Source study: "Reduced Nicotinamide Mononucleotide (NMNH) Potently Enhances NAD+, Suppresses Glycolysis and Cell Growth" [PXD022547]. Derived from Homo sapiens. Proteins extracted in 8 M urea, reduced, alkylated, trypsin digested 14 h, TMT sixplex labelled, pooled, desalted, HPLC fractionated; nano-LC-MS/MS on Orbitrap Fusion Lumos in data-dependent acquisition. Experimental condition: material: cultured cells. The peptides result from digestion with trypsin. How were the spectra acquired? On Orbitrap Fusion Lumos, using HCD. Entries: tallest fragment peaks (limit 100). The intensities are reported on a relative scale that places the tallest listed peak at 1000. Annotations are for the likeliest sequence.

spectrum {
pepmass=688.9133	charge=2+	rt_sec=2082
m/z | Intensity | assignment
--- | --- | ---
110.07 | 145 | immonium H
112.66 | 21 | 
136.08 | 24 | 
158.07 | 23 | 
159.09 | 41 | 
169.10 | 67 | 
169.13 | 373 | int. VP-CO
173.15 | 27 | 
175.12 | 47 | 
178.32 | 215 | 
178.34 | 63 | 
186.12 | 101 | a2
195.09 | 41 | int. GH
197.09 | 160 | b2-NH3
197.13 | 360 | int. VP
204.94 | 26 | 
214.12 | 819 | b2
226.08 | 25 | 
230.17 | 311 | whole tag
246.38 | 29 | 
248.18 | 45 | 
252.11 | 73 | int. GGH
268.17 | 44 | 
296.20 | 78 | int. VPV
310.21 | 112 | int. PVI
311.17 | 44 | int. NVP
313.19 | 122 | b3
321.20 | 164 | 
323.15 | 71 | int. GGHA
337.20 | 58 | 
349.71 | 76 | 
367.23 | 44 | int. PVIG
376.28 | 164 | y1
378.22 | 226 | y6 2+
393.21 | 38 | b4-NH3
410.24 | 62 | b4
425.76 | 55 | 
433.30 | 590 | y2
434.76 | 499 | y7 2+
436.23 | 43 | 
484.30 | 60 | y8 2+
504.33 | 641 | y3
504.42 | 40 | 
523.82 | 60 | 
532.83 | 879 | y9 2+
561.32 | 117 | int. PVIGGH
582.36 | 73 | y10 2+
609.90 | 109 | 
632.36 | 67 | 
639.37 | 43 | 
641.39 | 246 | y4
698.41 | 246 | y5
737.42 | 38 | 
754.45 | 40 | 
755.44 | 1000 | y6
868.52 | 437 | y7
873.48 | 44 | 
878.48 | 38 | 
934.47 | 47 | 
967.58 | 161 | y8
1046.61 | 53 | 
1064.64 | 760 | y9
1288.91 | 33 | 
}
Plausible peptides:
- VNVPVIGGHAGK[TMT6plex] | 0.99
Precursor mass error: -1.3 ppm; Share of listed intensity explained: 84%; Taxon: Homo sapiens; Precursor neutral mass: 1375.812 Da; Stretches of unproven order: V1-N2